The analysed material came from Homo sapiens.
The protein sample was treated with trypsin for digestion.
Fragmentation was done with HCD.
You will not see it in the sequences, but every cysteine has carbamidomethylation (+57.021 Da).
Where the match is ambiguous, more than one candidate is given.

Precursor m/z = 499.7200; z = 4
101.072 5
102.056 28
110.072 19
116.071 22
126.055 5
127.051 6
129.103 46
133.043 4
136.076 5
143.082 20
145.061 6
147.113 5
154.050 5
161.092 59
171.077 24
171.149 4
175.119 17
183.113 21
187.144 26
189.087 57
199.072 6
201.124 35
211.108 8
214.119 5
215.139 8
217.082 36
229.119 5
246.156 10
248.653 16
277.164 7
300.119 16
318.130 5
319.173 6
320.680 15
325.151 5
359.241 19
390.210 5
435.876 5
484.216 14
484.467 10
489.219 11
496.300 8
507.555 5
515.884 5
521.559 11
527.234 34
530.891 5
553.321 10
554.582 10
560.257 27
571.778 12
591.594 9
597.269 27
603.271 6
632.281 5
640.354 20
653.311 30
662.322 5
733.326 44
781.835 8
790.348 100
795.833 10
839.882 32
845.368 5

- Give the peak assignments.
  y1	175.119
y2	246.156
y3	359.241
y4	496.300
y4++	248.653
y5	553.321
y5++	277.164
y6	640.354
y6++	320.680
y10++	571.778
y11++	653.311
y11+++	435.876
y12++	733.326
y12+++	489.219
y13++	790.348
y13+++	527.234
y14++	839.882
y14+++	560.257
y15+++	603.271
y16+++	632.281
b2	189.087
b3	318.130
y13-NH3++	781.835
b2-H2O	171.077
b3-H2O	300.119
a2	161.092
internal-SG-H2O	127.051
internal-SG	145.061
internal-SE-H2O	199.072
internal-EV-CO	201.124
internal-EV-H2O	211.108
internal-VN	214.119
internal-SE	217.082
internal-EV	229.119
Imm-E	102.056
Imm-H	110.072
Imm-C(cam)	133.043
Imm-Y	136.076

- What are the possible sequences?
  TSEVNCYRCGESGHLAR (90%)